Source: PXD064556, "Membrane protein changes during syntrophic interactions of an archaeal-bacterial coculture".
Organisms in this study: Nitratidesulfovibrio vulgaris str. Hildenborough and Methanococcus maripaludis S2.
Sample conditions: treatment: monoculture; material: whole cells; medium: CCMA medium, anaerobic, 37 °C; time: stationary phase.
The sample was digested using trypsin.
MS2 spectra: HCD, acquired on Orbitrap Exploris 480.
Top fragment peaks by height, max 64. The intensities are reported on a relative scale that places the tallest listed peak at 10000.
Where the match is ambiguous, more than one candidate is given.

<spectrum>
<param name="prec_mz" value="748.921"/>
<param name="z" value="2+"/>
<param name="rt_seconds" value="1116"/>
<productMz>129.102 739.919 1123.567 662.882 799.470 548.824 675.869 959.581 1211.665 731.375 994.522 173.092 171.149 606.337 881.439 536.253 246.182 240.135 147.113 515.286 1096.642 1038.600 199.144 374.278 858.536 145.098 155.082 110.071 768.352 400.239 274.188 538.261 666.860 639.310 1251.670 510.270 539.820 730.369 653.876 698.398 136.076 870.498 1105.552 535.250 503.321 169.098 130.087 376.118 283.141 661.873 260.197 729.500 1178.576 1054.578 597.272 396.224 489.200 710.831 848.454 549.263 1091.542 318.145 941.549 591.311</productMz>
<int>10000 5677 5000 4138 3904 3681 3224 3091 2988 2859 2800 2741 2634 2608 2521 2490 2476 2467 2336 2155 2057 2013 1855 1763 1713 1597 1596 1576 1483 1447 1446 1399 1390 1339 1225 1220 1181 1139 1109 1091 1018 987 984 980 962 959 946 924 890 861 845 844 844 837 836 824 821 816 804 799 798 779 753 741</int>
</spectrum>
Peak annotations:
mz,ion
147.113,y1
246.182,y2
374.278,y3
503.321,y4
858.536,y7
959.581,y8
1096.642,y9
548.824,y9(2+)
1211.665,y10
606.337,y10(2+)
662.882,y11(2+)
698.398,y12(2+)
173.092,b2
538.261,b5
639.310,b6
768.352,b7
881.439,b8
994.522,b9
1123.567,b10
1251.670,b11
675.869,b12(2+)
129.102,y1-18
130.087,y1-17
539.820,y9-18(2+)
653.876,y11-18(2+)
155.082,b2-18
1105.552,b10-18
666.860,b12-18(2+)
145.098,a2
510.270,a5
739.919,precursor-18(2+)
110.071,H immonium
Best hit: TAIDHTELLEKVK
Est. probability: 0.99
Modifications: none | Calculated monoisotopic mass: 1495.8246 Da | Intensity explained: 65% | Backbone bonds with an ion: 12 of 12 | Species: Methanococcus maripaludis